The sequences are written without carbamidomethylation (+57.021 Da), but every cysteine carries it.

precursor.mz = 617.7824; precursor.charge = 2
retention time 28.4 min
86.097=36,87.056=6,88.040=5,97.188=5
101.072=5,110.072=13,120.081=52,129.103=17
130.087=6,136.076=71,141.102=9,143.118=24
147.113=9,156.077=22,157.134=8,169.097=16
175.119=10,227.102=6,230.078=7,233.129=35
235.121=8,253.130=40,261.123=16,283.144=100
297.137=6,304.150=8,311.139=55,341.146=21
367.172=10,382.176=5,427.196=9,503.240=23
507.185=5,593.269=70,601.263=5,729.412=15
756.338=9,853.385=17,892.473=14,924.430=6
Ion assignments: 156.077 [y1], 253.130 [y2], 367.172 [y3], 593.269 [y5], 297.137 [y5(2+)], 756.338 [y6], 853.385 [y7], 427.196 [y7(2+)], 924.430 [y8], 311.139 [b2], 382.176 [b3], 235.121 [y2-H2O], 283.144 [a2], 141.102 [internal AP-CO], 169.097 [internal AP], 227.102 [internal PE], 233.129 [internal PY-CO], 261.123 [internal PY], 341.146 [internal PEN], 601.263 [internal PYPEN], 87.056 [immonium N], 110.072 [immonium H], 120.081 [immonium F], 136.076 [immonium Y]
Hits:
- FYAPYPENPH - firm
Modifications: none
Chemical formula: C60H75N13O16
Monoisotopic mass: 1233.5455 Da
Mass error: +3.9 ppm
Bond coverage: 7 of 9
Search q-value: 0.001
Residues the ladder does not order: F1-Y2, P6-E7

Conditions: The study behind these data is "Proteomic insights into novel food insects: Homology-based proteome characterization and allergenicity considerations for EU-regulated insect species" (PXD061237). Sample details: material: dried whole insect powder. Peptides were produced with trypsin as the protease. MS instrument: Q Exactive HF.